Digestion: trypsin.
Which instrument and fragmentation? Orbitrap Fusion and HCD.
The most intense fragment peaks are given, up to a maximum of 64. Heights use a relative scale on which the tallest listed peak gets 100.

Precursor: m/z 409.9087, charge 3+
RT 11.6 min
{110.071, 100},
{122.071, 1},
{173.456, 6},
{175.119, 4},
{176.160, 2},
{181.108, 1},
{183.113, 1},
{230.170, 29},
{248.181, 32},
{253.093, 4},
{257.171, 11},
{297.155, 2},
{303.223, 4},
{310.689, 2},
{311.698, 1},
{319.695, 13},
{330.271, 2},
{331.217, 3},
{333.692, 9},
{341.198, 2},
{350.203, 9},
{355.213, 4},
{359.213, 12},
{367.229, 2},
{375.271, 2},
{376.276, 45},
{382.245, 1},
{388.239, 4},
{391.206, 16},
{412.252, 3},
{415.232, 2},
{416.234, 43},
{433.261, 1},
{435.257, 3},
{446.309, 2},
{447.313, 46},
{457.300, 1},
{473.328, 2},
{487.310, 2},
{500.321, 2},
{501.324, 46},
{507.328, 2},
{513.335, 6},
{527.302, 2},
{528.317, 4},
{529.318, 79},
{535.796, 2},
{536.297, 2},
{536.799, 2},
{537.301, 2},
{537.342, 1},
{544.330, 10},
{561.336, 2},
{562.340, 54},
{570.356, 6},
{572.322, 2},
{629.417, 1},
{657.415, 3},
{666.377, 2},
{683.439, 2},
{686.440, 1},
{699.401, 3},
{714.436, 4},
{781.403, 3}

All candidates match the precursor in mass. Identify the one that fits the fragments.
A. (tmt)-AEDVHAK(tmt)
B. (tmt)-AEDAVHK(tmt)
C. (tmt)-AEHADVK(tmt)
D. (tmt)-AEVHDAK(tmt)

Option: D; peptide: (tmt)-AEVHDAK(tmt). Count of matched b and y ions: 5 for A, 4 for B, 1 for C and 10 for D.

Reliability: fairly confident
Explained peaks: 110.071 imm H, 230.170 cleaved tag, 253.093 int HD, 333.692 b4++, 341.198 y4-H2O++, 350.203 y4++, 376.276 y1, 391.206 b5++, 447.313 y2, 501.324 a3, 529.318 b3, 544.330 y3-H2O, 562.340 y3, 666.377 b4, 699.401 y4, 781.403 b5